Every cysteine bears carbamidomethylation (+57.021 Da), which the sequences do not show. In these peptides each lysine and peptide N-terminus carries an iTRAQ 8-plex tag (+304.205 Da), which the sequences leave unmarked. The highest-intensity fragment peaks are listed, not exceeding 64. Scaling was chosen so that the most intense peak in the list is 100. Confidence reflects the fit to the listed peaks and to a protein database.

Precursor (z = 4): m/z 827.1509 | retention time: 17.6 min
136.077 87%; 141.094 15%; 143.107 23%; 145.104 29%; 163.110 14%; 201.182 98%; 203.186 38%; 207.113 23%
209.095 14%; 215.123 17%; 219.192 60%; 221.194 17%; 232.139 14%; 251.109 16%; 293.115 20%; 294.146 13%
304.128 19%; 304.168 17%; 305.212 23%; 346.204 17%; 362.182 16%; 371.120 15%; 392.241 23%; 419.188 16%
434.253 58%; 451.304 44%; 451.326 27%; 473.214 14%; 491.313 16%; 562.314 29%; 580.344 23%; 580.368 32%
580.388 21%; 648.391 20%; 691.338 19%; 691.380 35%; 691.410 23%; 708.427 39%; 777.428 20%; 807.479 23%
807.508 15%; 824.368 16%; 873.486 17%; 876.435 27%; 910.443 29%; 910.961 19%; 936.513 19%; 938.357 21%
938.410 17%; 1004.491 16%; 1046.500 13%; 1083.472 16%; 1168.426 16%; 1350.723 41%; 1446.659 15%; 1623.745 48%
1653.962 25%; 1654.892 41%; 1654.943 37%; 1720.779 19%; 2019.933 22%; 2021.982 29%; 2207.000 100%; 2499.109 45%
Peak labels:
451.326: y1 +K
580.368: y2 +E
708.427: y3 +Q
807.479: y4 +V
936.513: y5 +E
434.253: b1 +E
562.314: b2 +Q
876.435: b5 +EAN
1004.491: b6 +Q
1623.745: b11
910.443: b13++ +PV
1046.500: b16++ +SNA
2207.000: b17 +D
2499.109: b19 +YE
691.380: y3-NH3
346.204: y3-NH3++
691.338: y9-H2O++
136.077: imm Y
305.212: intact tag
Peptide: EQEANQSNFRDPVSNADYEVQEK (high)
Mods: only the fixed ones | Monoisotopic mass: 3304.6058 Da | Precursor error: -9.4 ppm | Share of listed intensity explained: 39% | Backbone bonds with an ion: 13 of 22 | Observed mass: 3304.574 Da

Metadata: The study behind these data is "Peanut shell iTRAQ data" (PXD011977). Taxonomy: Arachis hypogaea. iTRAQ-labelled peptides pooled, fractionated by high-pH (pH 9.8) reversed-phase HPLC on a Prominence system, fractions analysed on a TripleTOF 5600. Conditions of this sample: run type: fraction series; material: shell; extract: high-pH reversed-phase peptide fraction; itraq channels: mixed treatment conditions. The proteins underwent trypsin digestion. Acquisition instrument: TripleTOF 5600.